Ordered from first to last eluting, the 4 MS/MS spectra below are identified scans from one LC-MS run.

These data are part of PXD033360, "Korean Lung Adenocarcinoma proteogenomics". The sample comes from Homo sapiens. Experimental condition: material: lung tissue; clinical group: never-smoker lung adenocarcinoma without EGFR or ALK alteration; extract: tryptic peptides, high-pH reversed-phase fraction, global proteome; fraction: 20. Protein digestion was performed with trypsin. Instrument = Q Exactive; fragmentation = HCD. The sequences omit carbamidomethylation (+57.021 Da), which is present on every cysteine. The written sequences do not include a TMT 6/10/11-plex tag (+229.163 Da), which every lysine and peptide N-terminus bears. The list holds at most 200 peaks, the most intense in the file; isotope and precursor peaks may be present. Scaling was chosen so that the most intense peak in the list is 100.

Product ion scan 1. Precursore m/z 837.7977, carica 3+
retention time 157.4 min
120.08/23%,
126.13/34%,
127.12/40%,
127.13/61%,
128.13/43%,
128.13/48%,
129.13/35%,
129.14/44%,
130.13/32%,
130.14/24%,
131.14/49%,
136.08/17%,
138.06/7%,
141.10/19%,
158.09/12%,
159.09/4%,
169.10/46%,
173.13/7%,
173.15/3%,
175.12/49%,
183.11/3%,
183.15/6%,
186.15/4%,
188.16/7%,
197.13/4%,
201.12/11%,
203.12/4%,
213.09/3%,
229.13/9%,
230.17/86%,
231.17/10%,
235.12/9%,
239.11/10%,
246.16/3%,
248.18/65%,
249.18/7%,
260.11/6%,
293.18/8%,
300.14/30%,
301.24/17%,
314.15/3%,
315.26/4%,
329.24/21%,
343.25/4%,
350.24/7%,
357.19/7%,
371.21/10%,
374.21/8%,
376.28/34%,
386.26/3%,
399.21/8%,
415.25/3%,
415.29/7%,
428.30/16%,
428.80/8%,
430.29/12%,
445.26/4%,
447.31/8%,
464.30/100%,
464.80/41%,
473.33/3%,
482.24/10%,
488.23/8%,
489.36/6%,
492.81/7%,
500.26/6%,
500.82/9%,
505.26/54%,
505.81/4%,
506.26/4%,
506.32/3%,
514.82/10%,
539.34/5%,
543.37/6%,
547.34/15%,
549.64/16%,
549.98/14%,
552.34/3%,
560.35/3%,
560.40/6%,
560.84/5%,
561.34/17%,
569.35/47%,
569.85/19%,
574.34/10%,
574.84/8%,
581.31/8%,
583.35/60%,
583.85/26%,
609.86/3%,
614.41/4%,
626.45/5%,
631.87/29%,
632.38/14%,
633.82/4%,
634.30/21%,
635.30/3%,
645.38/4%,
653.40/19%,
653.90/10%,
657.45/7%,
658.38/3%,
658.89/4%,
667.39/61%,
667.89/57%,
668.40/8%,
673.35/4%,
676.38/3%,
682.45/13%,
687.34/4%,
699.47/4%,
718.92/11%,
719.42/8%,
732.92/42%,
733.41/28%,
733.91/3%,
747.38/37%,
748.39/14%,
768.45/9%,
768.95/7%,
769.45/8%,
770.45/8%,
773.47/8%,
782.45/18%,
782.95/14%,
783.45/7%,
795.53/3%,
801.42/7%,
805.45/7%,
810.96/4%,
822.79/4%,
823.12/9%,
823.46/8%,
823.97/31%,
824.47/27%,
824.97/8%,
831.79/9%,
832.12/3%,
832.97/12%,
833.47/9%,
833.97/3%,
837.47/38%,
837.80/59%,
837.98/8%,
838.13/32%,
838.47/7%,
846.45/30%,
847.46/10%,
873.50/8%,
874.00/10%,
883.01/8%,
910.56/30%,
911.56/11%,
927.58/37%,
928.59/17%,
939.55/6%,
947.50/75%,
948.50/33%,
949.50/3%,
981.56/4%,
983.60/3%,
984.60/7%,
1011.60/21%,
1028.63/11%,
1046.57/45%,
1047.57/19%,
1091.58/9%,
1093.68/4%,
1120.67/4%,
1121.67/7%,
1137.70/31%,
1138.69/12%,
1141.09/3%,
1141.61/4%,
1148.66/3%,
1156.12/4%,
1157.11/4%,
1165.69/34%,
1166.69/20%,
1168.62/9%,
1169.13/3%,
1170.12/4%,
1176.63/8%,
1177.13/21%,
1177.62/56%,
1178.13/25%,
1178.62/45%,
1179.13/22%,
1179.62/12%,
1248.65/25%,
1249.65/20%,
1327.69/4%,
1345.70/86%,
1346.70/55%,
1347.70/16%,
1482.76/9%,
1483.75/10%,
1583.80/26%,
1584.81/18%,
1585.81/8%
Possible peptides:
1. VTLRLDTHPAMVTVLEMGAAR as its M+1 isotope, probability 0.99
Peak assignments: 126.13 (reporter ion), 127.12 (reporter ion), 127.13 (reporter ion), 128.13 (reporter ion), 128.13 (reporter ion), 129.13 (reporter ion), 129.14 (reporter ion), 130.13 (reporter ion), 130.14 (reporter ion), 131.14 (reporter ion), 141.10 (int. PA-CO), 158.09 (y(1)-NH3), 169.10 (int. PA), 173.13 (int. VT-CO), 175.12 (y(1)), 183.11 (int. VT-H2O), 201.12 (int. VT), 229.13 (y(2)-NH3), 230.17 (whole tag), 231.17 (whole tag M+1), 235.12 (int. HP), 239.11 (int. TH), 246.16 (y(2)), 260.11 (int. MGA), 300.14 (int. PAM), 301.24 (a(1)), 329.24 (b(1)), 350.24 (b(4)++), 357.19 (y(4)-NH3), 374.21 (y(4)), 399.21 (int. PAMV), 430.29 (b(2)), 464.30 (b(6)++), 464.80 (b(6)++ M+1), 488.23 (y(5)-NH3), 500.26 (int. PAMVT), 505.26 (y(5)), 505.81 (b(7)-H2O++), 506.26 (y(5) M+1), 506.32 (b(7)-H2O++ M+1), 514.82 (b(7)++), 543.37 (b(3)), 574.34 (b(8)-H2O++), 574.84 (b(8)-NH3++), 583.35 (b(8)++), 583.85 (b(8)++ M+1), 631.87 (b(9)++), 632.38 (b(9)++ M+1), 634.30 (y(6)), 635.30 (y(6) M+1), 658.38 (b(10)-H2O++), 658.89 (b(10)-NH3++), 667.39 (b(10)++), 667.89 (b(10)++ M+1), 668.40 (b(10)++ M+2), 673.35 (y(13)++), 682.45 (b(4)-NH3), 699.47 (b(4)), 732.92 (b(11)++), 733.41 (b(11)++ M+1), 733.91 (b(11)++ M+2), 747.38 (y(7)), 748.39 (y(7) M+1), 782.45 (b(12)++), 782.95 (b(12)++ M+1), 783.45 (b(12)++ M+2), 795.53 (b(5)-NH3), 823.97 (b(13)-H2O++), 824.47 (b(13)-H2O++ M+1), 824.97 (b(13)-H2O++ M+2), 831.79 (prec-NH3+++), 832.12 (prec-NH3+++ M+1), 832.97 (b(13)++), 833.47 (b(13)++ M+1), 833.97 (b(13)++ M+2), 837.47 (prec+++), 837.80 (prec+++ M+1), 838.13 (prec+++ M+2), 838.47 (prec+++ M+3), 846.45 (y(8)), 847.46 (y(8) M+1), 873.50 (b(14)-H2O++), 874.00 (b(14)-NH3++), 910.56 (b(6)-NH3), 911.56 (b(6)-NH3 M+1), 927.58 (b(6)), 928.59 (b(6) M+1), 947.50 (y(9)), 948.50 (y(9) M+1), 949.50 (y(9) M+2), 1011.60 (b(7)-NH3), 1028.63 (b(7)), 1046.57 (y(10)), 1047.57 (y(10) M+1), 1091.58 (y(20)++), 1137.70 (a(8)), 1138.69 (a(8) M+1), 1148.66 (b(8)-NH3), 1165.69 (b(8)), 1166.69 (b(8) M+1), 1177.62 (y(11)), 1178.62 (y(11) M+1), 1179.62 (y(11) M+2), 1248.65 (y(12)), 1249.65 (y(12) M+1), 1327.69 (y(13)-H2O), 1345.70 (y(13)), 1346.70 (y(13) M+1), 1347.70 (y(13) M+2), 1482.76 (y(14)), 1483.75 (y(14) M+1), 1583.80 (y(15)), 1584.81 (y(15) M+1), 1585.81 (y(15) M+2)

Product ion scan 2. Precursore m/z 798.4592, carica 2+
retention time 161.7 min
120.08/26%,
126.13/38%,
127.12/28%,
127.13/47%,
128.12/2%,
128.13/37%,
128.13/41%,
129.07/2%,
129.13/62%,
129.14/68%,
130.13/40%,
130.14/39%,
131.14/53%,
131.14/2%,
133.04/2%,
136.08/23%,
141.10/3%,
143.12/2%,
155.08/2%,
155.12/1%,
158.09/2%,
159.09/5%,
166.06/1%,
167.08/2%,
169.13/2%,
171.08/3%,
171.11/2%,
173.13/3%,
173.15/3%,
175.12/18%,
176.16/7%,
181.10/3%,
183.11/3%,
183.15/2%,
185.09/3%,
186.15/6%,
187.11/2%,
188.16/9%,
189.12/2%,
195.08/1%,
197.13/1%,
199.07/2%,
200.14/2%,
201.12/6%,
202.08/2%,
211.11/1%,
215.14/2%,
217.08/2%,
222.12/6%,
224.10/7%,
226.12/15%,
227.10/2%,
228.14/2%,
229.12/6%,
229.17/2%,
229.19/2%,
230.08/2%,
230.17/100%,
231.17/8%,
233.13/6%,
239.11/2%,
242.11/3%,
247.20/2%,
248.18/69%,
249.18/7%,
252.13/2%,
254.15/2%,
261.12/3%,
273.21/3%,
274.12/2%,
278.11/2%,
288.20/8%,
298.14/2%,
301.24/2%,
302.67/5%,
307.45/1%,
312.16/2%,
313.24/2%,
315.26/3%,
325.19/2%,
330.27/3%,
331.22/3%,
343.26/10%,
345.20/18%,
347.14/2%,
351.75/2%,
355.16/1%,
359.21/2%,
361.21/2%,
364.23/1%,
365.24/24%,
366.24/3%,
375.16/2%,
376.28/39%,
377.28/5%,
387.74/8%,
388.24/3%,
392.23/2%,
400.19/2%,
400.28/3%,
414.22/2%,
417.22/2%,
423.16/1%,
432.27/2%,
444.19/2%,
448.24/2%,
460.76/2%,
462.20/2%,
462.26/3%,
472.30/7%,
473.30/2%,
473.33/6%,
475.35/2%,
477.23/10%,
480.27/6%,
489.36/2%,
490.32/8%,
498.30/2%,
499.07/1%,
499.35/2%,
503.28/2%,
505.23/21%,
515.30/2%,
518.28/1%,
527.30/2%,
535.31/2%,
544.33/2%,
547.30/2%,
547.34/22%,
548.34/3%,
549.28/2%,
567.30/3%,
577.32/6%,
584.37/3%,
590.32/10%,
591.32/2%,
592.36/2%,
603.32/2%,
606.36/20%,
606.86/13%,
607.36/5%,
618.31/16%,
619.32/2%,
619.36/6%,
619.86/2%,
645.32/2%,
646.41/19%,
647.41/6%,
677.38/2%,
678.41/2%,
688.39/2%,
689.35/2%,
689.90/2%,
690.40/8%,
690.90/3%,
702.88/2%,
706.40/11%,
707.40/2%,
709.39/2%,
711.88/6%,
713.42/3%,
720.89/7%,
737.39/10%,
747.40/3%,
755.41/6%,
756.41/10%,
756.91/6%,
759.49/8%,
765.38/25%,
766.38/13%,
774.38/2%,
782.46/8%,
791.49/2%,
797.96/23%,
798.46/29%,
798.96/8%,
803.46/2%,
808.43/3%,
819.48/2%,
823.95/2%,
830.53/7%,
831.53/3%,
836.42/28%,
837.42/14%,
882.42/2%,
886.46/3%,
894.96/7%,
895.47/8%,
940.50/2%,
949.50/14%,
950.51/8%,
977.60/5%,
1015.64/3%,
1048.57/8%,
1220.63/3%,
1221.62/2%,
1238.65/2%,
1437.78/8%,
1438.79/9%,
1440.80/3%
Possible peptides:
1. DCLFAIVGNK as its M+1 isotope, probability 0.99
Peak assignments: 120.08 (immonium F), 126.13 (reporter ion), 127.12 (reporter ion), 127.13 (reporter ion), 128.12 (reporter ion), 128.13 (reporter ion), 128.13 (reporter ion), 129.13 (reporter ion), 129.14 (reporter ion), 130.13 (reporter ion), 130.14 (reporter ion), 131.14 (reporter ion), 131.14 (reporter ion), 133.04 (immonium C(cam)), 230.17 (whole tag), 231.17 (whole tag M+1), 345.20 (b(1)), 376.28 (y(1)), 377.28 (y(1) M+1), 477.23 (a(2)), 490.32 (y(2)), 505.23 (b(2)), 547.34 (y(3)), 548.34 (y(3) M+1), 590.32 (a(3)), 591.32 (a(3) M+1), 618.31 (b(3)), 619.32 (b(3) M+1), 646.41 (y(4)), 647.41 (y(4) M+1), 737.39 (a(4)), 759.49 (y(5)), 765.38 (b(4)), 766.38 (b(4) M+1), 797.96 (prec++), 798.46 (prec++ M+1), 798.96 (prec++ M+2), 808.43 (a(5)), 830.53 (y(6)), 831.53 (y(6) M+1), 836.42 (b(5)), 837.42 (b(5) M+1), 949.50 (b(6)), 950.51 (b(6) M+1), 977.60 (y(7)), 1048.57 (b(7))

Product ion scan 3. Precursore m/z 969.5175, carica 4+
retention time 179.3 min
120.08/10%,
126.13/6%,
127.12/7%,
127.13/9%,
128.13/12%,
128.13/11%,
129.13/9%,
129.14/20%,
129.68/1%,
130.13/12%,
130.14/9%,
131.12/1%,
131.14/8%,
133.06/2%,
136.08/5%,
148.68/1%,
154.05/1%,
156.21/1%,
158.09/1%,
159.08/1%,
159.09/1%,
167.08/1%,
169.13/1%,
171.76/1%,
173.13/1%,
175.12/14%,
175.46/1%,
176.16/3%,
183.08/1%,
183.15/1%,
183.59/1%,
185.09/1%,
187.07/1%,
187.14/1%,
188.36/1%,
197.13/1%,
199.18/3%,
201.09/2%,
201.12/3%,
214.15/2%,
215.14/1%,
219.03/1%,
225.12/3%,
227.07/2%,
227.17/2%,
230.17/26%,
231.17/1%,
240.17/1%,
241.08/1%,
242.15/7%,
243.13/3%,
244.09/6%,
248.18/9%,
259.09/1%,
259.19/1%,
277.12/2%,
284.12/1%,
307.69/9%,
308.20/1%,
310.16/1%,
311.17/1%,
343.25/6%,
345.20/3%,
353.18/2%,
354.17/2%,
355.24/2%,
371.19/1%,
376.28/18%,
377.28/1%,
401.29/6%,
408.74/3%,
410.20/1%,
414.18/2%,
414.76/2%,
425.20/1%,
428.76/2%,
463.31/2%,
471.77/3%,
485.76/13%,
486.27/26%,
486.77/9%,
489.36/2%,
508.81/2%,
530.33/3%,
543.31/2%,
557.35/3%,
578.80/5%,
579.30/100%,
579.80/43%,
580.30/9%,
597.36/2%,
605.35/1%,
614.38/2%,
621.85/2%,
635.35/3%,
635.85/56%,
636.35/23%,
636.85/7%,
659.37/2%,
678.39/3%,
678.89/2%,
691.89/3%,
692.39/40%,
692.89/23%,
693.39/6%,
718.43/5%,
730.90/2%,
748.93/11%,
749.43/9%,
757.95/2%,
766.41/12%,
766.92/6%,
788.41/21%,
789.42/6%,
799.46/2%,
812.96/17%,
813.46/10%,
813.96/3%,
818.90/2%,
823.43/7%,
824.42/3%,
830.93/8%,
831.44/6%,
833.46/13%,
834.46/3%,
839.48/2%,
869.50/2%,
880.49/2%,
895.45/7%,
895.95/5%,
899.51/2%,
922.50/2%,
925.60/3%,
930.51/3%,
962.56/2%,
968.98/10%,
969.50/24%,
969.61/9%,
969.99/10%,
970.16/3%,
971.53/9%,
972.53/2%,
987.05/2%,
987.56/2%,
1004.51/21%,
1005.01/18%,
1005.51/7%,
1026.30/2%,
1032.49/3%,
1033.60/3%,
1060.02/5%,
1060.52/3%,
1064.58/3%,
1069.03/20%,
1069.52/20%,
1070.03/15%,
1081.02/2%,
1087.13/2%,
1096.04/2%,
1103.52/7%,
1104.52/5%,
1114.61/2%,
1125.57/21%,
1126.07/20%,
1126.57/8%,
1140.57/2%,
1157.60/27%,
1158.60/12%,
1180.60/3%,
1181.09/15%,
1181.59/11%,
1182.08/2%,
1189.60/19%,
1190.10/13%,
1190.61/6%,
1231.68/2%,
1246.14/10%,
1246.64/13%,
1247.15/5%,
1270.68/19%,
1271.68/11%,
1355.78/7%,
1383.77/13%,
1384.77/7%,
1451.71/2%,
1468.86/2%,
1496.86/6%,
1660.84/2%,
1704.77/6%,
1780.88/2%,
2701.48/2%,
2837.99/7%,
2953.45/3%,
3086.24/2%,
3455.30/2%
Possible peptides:
1. LRDLEDADLLIQLEAFEEAKAEDEEELLR as its M+1 isotope, probability 0.99
Peak assignments: 120.08 (immonium F), 126.13 (reporter ion), 127.12 (reporter ion), 127.13 (reporter ion), 128.13 (reporter ion), 128.13 (reporter ion), 129.13 (reporter ion), 129.14 (reporter ion), 130.13 (reporter ion), 130.14 (reporter ion), 131.14 (reporter ion), 158.09 (y(1)-NH3), 159.08 (int. DA-CO), 175.12 (y(1)), 183.08 (int. EA-H2O), 187.07 (int. DA), 199.18 (int. LL-CO), 201.09 (int. EA), 214.15 (int. IQ-CO), 215.14 (int. LE-CO), 225.12 (int. LE-H2O), 227.17 (int. LL), 230.17 (whole tag), 231.17 (whole tag M+1), 241.08 (int. EE-H2O), 242.15 (int. IQ), 243.13 (int. LE), 259.09 (int. EE), 277.12 (int. FE), 307.69 (b(3)++), 308.20 (b(3)++ M+1), 343.25 (b(1)), 353.18 (int. QLE-H2O), 355.24 (b(4)-H2O++), 371.19 (int. QLE), 401.29 (y(3)), 428.76 (b(5)++), 486.27 (b(6)++), 486.77 (b(6)++ M+1), 530.33 (y(4)), 579.30 (b(8)++), 579.80 (b(8)++ M+1), 580.30 (b(8)++ M+2), 597.36 (b(3)-NH3), 614.38 (b(3)), 635.85 (b(9)++), 636.35 (b(9)++ M+1), 636.85 (b(9)++ M+2), 659.37 (y(5)), 692.39 (b(10)++), 692.89 (b(10)++ M+1), 693.39 (b(10)++ M+2), 730.90 (y(10)++), 748.93 (b(11)++), 749.43 (b(11)++ M+1), 766.41 (y(11)++), 766.92 (y(11)++ M+1), 788.41 (y(6)), 789.42 (y(6) M+1), 812.96 (b(12)++), 813.46 (b(12)++ M+1), 813.96 (b(12)++ M+2), 830.93 (y(12)++), 831.44 (y(12)++ M+1), 839.48 (b(5)-NH3), 869.50 (b(13)++), 895.45 (y(13)++), 895.95 (y(13)++ M+1), 971.53 (b(6)), 972.53 (b(6) M+1), 1004.51 (y(15)++), 1005.01 (y(15)++ M+1), 1005.51 (y(15)++ M+2), 1032.49 (y(8)), 1060.02 (y(16)-H2O++), 1060.52 (y(16)-H2O++ M+1), 1069.03 (y(16)++), 1069.52 (y(16)++ M+1), 1070.03 (y(16)++ M+2), 1103.52 (y(9)), 1104.52 (y(9) M+1), 1125.57 (y(17)++), 1126.07 (y(17)++ M+1), 1126.57 (y(17)++ M+2), 1140.57 (b(8)-NH3), 1157.60 (b(8)), 1158.60 (b(8) M+1), 1180.60 (y(18)-H2O++), 1181.09 (y(18)-NH3++), 1181.59 (y(18)-NH3++ M+1), 1189.60 (y(18)++), 1190.10 (y(18)++ M+1), 1190.61 (y(18)++ M+2), 1246.14 (y(19)++), 1246.64 (y(19)++ M+1), 1247.15 (y(19)++ M+2), 1270.68 (b(9)), 1271.68 (b(9) M+1), 1355.78 (a(10)), 1383.77 (b(10)), 1384.77 (b(10) M+1), 1468.86 (a(11)), 1496.86 (b(11)), 1660.84 (y(12))

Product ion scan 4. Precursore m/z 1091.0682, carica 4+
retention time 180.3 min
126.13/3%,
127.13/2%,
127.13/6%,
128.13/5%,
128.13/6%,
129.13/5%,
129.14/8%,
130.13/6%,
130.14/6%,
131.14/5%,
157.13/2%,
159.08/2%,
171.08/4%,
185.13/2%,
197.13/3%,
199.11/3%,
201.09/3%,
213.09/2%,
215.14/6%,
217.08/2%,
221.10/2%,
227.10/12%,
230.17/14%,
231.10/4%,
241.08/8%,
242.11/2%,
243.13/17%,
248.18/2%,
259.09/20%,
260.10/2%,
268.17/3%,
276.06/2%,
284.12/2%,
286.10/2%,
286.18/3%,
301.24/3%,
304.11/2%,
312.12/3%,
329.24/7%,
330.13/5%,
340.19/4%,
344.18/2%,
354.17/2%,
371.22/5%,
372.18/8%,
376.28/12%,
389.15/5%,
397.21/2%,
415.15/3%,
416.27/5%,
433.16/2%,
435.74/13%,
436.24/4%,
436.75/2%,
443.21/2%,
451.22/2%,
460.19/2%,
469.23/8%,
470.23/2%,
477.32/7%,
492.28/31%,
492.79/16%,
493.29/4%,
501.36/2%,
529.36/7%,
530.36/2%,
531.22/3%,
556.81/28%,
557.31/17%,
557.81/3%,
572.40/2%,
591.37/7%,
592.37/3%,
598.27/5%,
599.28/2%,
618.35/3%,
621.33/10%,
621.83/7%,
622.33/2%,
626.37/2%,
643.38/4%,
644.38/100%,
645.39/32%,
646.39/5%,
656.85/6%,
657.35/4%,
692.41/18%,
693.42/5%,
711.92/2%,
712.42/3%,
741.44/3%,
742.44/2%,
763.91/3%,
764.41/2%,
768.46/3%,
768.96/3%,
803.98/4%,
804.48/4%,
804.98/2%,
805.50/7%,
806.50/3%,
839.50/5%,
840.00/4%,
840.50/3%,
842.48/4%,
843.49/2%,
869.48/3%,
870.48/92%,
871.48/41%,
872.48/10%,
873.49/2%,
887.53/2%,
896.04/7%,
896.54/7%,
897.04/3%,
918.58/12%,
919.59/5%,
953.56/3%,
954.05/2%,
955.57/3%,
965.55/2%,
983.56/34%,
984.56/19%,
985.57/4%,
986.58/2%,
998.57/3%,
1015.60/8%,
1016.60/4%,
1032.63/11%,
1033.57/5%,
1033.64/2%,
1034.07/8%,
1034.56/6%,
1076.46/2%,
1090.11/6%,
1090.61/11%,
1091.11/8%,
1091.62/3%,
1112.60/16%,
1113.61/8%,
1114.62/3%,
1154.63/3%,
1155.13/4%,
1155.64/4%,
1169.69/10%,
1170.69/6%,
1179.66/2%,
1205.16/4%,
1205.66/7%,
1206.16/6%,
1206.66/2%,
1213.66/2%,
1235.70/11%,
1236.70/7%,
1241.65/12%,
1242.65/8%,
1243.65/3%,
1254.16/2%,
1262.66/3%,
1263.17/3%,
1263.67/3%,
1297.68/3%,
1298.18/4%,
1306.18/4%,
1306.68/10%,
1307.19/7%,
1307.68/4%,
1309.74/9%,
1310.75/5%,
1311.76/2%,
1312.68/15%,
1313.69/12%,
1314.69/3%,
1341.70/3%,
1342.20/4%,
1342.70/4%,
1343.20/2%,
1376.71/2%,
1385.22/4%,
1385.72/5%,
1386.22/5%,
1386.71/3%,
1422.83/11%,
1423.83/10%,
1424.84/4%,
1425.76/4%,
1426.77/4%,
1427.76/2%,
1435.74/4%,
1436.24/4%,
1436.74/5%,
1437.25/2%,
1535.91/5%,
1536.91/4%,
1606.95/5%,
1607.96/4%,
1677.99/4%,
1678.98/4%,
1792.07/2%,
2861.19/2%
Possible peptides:
1. VSLDPELEEALTSASDTELCDLAAILGM[+15.9949]HNLITNTK as its M+2 isotope, probability 0.99
Peak assignments: 126.13 (reporter ion), 127.13 (reporter ion), 127.13 (reporter ion), 128.13 (reporter ion), 128.13 (reporter ion), 129.13 (reporter ion), 129.14 (reporter ion), 130.13 (reporter ion), 130.14 (reporter ion), 131.14 (reporter ion), 157.13 (int. AL-CO), 159.08 (int. SA), 185.13 (int. AL), 197.13 (int. LT-H2O), 199.11 (int. PE-CO), 201.09 (int. EA), 213.09 (int. DP), 215.14 (int. LT), 217.08 (int. DT), 227.10 (int. PE), 230.17 (whole tag), 231.10 (int. TE), 241.08 (int. EE-H2O), 243.13 (int. EL), 259.09 (int. EE), 260.10 (int. EE M+1), 268.17 (int. ALT-H2O), 276.06 (int. CD), 286.10 (int. SDT-H2O), 286.18 (int. ALT), 301.24 (a(1)), 304.11 (int. SDT), 312.12 (int. EEA-H2O), 329.24 (b(1)), 330.13 (int. EEA), 340.19 (int. PEL), 344.18 (int. TEL), 354.17 (int. ELE-H2O), 372.18 (int. ELE), 376.28 (y(1)), 389.15 (int. LCD), 416.27 (b(2)), 433.16 (int. SDTE), 443.21 (int. LEEA), 460.19 (int. CDLA), 469.23 (int. PELE), 470.23 (int. PELE M+1), 477.32 (y(2)), 501.36 (a(3)), 529.36 (b(3)), 530.36 (b(3) M+1), 591.37 (y(3)), 592.37 (y(3) M+1), 598.27 (int. PELEE), 599.28 (int. PELEE M+1), 626.37 (b(4)-H2O), 644.38 (b(4)), 645.39 (b(4) M+1), 646.39 (b(4) M+2), 692.41 (y(4)), 693.42 (y(4) M+1), 741.44 (b(5)), 742.44 (b(5) M+1), 805.50 (y(5)), 806.50 (y(5) M+1), 842.48 (a(6)), 843.49 (a(6) M+1), 870.48 (b(6)), 871.48 (b(6) M+1), 872.48 (b(6) M+2), 873.49 (b(6) M+3), 918.58 (y(6)), 919.59 (y(6) M+1), 955.57 (a(7)), 965.55 (b(7)-H2O), 983.56 (b(7)), 984.56 (b(7) M+1), 985.57 (b(7) M+2), 986.58 (b(7) M+3), 1015.60 (y(7)-NH3), 1016.60 (y(7)-NH3 M+1), 1032.63 (y(7)), 1112.60 (b(8)), 1113.61 (b(8) M+1), 1114.62 (b(8) M+2), 1169.69 (y(8)), 1170.69 (y(8) M+1), 1213.66 (a(9)), 1241.65 (b(9)), 1242.65 (b(9) M+1), 1243.65 (b(9) M+2), 1309.74 (y(10)-CH4SO), 1310.75 (y(10)-CH4SO M+1), 1312.68 (b(10)), 1313.69 (b(10) M+1), 1314.69 (b(10) M+2), 1422.83 (y(11)-CH4SO), 1423.83 (y(11)-CH4SO M+1), 1424.84 (y(11)-CH4SO M+2), 1425.76 (b(11)), 1426.77 (b(11) M+1), 1535.91 (y(12)-CH4SO), 1536.91 (y(12)-CH4SO M+1), 1606.95 (y(13)-CH4SO), 1607.96 (y(13)-CH4SO M+1), 1677.99 (y(14)-CH4SO), 1678.98 (y(14)-CH4SO M+1)